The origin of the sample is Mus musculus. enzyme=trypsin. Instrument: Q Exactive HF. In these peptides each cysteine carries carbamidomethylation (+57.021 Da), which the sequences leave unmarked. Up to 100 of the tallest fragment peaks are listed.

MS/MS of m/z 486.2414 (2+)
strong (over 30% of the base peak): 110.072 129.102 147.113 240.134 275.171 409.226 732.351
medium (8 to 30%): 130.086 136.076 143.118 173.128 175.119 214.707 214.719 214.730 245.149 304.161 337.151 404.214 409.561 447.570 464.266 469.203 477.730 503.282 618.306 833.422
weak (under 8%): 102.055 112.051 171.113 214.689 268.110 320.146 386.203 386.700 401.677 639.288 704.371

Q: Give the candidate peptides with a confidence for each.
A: [Gln->pyro-Glu]-QKNDVEGAK
Estimated probability: 0.99

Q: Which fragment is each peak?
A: 102.055: immonium E, 129.102: y1-H2O, 130.086: y1-NH3, 147.113: y1, 240.134: b2, 275.171: y3, 337.151: b3-NH3, 386.203: y4-H2O, 404.214: y4, 469.203: b4, 477.730: prec-NH3(2+), 503.282: y5, 618.306: y6, 732.351: y7

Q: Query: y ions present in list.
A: y1, y3, y4, y5, y6 and y7.

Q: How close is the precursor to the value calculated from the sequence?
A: The deviation from the calculated m/z of 486.2433 is -3.8 ppm.

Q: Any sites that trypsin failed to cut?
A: 1, namely after K2.